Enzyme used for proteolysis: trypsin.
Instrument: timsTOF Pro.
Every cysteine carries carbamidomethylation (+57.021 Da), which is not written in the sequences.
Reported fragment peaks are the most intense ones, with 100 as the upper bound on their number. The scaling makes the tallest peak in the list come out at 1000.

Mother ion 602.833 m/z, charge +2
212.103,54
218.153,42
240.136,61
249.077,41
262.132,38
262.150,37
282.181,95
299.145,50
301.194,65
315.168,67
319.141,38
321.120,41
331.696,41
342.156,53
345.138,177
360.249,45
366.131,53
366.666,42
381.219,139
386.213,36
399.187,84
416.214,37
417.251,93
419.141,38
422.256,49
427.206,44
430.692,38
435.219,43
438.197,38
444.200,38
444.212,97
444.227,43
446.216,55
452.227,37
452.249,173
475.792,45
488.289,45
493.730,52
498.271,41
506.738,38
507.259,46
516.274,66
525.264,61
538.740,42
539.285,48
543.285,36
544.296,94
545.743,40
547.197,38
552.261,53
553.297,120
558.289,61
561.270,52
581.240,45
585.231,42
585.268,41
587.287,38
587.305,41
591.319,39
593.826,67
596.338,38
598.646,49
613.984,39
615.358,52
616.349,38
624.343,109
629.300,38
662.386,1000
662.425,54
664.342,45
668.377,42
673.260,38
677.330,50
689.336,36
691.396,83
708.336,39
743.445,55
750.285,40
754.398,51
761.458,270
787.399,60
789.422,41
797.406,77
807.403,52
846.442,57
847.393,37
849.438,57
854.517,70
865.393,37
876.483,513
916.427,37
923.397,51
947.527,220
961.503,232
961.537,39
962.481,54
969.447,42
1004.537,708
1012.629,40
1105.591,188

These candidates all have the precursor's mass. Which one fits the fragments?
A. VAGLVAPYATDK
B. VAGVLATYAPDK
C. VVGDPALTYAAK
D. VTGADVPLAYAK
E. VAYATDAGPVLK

D

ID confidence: 99%
Assigned peaks: y2 218.15 | b3-H2O 240.14 | int. PLA 282.18 | y6 2+ 331.70 | y3 381.22 | a5 416.21 | y4-NH3 435.22 | b5 444.21 | y4 452.25 | b6-H2O 525.26 | b6 543.29 | y11-H2O 2+ 544.30 | y11 2+ 553.30 | parent-H2O 2+ 593.83 | y6 662.39 | y7 761.46 | y8 876.48 | y9 947.53 | y10 1004.54 | y11 1105.59